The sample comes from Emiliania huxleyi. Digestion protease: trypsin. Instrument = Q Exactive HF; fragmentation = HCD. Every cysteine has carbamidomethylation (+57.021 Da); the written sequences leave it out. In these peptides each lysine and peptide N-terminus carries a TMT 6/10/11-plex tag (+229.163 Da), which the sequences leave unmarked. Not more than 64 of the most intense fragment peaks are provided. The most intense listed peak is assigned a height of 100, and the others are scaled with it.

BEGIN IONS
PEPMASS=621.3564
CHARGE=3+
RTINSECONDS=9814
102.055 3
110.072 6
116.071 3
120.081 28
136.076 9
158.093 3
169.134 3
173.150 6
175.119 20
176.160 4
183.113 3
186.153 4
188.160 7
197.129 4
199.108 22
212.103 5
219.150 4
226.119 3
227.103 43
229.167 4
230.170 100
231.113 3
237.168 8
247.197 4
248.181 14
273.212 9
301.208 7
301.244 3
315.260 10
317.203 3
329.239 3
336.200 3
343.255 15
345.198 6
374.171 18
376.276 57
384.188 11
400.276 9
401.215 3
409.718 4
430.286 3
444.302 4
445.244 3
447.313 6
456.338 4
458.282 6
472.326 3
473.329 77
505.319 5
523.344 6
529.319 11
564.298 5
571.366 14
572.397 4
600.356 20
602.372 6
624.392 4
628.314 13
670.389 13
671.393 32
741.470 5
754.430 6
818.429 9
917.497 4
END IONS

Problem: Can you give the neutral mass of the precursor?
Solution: 1861.047 Da = 3 × (m/z − 1.00728).

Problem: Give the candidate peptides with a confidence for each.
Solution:
1. AVEAAM[Oxidation]VPEFVPK [high]

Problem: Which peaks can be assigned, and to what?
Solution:
- 102.055: immonium E
- 120.081: immonium F
- 230.170: intact tag
- 237.168: y2++
- 273.212: a1
- 301.208: b1
- 374.171: int. PEF
- 376.276: y1
- 400.276: b2
- 473.329: y2
- 529.319: b3
- 572.397: y3
- 600.356: b4
- 671.393: b5
- 754.430: b6-CH4SO
- 818.429: b6
- 917.497: b7

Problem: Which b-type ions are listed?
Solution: b1, b2, b3, b4, b5, b6 and b7.

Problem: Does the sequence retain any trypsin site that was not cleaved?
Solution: Zero missed sites.

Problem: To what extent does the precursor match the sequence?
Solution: The deviation from the calculated m/z of 621.3548 is +2.6 ppm.